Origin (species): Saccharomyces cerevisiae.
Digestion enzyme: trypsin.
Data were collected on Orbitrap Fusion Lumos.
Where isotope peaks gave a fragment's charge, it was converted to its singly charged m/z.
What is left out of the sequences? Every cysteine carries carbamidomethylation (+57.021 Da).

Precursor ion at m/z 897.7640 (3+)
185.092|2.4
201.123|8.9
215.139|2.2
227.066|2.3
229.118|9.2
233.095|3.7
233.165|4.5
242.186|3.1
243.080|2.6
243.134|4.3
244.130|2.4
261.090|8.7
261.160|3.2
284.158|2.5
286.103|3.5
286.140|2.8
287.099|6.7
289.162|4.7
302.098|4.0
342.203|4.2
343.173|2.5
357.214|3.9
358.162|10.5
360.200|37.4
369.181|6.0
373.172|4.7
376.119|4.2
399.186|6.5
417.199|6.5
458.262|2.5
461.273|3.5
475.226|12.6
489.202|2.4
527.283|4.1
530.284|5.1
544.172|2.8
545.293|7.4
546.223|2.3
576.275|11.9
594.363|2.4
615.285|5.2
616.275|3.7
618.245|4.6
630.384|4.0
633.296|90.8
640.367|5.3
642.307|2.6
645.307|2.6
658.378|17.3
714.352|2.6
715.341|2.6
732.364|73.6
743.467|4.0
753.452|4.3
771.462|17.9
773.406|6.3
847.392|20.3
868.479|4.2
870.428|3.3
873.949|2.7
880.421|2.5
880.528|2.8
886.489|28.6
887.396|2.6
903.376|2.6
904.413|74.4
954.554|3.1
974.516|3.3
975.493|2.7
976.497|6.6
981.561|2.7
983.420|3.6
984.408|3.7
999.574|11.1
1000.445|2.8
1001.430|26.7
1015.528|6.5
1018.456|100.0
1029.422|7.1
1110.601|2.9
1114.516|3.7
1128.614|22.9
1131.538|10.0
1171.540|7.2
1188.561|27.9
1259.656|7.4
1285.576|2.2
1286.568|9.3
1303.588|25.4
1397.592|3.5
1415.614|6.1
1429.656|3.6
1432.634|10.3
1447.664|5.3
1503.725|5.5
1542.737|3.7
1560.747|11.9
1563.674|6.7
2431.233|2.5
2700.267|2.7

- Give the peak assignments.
  1018.46 [y10], 633.30 [y6], 904.41 [y9], 732.36 [y7], 360.20 [y3], 886.49 [b8], 1188.56 [y12], 1001.43 [y10-NH3], 1303.59 [y13], 1128.61 [b10], 847.39 [y8], 771.46 [b7], 658.38 [b6], 475.23 [y4], 576.28 [y5], 1560.75 [b14], 999.57 [b9], 358.16 [DLE internal], 1432.63 [y14], 1131.54 [y11], 1286.57 [y13-NH3], 229.12 [ID internal], 201.12 [SL internal], 261.09 [EM internal], 545.29 [b5], 1259.66 [b11], 1171.54 [y12-NH3], 287.10 [NGD internal], 1563.67 [y15], 417.20 [DTSL internal], 1415.61 [y14-NH3], 1503.73 [b13], 640.37 [b6-H2O], 615.29 [y6-H2O], 289.16 [y2], 373.17 [DVGT internal], 753.45 [b7-H2O], 243.13 [LE internal], 376.12 [MED internal], 342.20 [LID internal], 868.48 [b8-H2O], 527.28 [b5-H2O], 743.47 [a7], 630.38 [a6], 302.10 [EDG internal], 357.21 [b3], 233.10 [EM-CO internal], 616.28 [y6-NH3], 1542.74 [b14-H2O], 1114.52 [y11-NH3], 242.19 [b2], 1110.60 [b10-H2O], 1000.45 [y10-H2O], 286.14 [DGL internal], 981.56 [b9-H2O], 714.35 [y7-H2O], 715.34 [y7-NH3], 243.08 [EM-H2O internal], 458.26 [b4], 343.17 [y3-NH3], 244.13 [KD internal], 489.20 [DLEM internal], 215.14 [LE-CO internal], 1285.58 [y13-H2O]

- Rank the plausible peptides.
  IKDTSLIDLEMEDGLNGDVGTDANR
Confidence in the match: very strong

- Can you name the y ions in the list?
  y2, y3, y4, y5, y6, y7, y8, y9, y10, y11, y12, y13, y14 and y15.